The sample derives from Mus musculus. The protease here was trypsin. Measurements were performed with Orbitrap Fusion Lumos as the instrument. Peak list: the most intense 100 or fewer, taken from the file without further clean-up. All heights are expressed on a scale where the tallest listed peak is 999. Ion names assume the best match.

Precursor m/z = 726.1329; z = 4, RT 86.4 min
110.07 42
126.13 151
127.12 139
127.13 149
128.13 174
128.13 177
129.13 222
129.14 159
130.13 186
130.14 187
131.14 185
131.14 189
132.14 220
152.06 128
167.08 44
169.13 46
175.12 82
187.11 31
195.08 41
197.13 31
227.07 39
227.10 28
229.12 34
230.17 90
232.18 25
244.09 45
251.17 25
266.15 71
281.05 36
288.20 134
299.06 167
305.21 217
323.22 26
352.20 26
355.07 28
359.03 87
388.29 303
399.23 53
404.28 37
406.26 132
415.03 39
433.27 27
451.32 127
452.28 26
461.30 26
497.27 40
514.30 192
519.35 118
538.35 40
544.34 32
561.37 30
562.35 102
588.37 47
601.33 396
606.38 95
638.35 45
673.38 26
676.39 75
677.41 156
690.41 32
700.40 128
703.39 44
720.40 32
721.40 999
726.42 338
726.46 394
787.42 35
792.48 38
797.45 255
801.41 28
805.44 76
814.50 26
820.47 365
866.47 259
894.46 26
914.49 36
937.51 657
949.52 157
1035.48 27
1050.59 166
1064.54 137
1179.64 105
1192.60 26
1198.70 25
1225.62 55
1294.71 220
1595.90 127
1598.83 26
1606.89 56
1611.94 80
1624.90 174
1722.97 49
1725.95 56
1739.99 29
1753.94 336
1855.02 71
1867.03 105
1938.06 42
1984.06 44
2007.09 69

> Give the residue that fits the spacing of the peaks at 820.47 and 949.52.
For a gap of 129.05, the match is glutamate (E), with residue mass 129.04.

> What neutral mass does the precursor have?
That works out to 2900.502 Da: (m/z − 1.00728) × 4.

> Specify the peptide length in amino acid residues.
20 residues.

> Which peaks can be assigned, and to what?
126.13 → reporter ion
127.12 → reporter ion
127.13 → reporter ion
128.13 → reporter ion
128.13 → reporter ion
129.13 → reporter ion
129.14 → reporter ion
130.13 → reporter ion
130.14 → reporter ion
131.14 → reporter ion
131.14 → reporter ion
132.14 → reporter ion
169.13 → int(PV-CO)
175.12 → y1
187.11 → int(VS)
197.13 → int(PV)
227.10 → int(PE)
229.12 → int(VE)
244.09 → int(DQ)
288.20 → y2
305.21 → cleaved tag
399.23 → y7²⁺
406.26 → b1
497.27 → y4-NH3
514.30 → y4
519.35 → b2
544.34 → int(K[TMTpro]E-H2O)
561.37 → int(QK[TMTpro])
562.35 → int(K[TMTpro]E)
588.37 → b3-H2O
601.33 → y5
606.38 → b3
676.39 → int(DQK[TMTpro])
690.41 → int(QK[TMTpro]E)
700.40 → y6
703.39 → b4-H2O
721.40 → b4
792.48 → a5
797.45 → y7
805.44 → int(EDQK[TMTpro])
820.47 → b5
866.47 → y8-H3PO4
937.51 → y9-H3PO4
949.52 → b6
1035.48 → y9
1050.59 → y10-H3PO4
1064.54 → b7
1179.64 → y11-H3PO4
1192.60 → b8
1606.89 → b9-H2O
1611.94 → y12-H3PO4
1624.90 → b9
1725.95 → a10
1739.99 → y13-H3PO4
1753.94 → b10
1855.02 → y14-H3PO4
1867.03 → b11
1938.06 → b12
1984.06 → y15-H3PO4
2007.09 → b13-H3PO4

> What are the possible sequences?
[TMTpro]-TLSDVEDQK[TMTpro]ELAS[Phospho]PVSPELR (prob. 0.99)

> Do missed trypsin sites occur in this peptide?
Yes; the enzyme missed 1, after K9.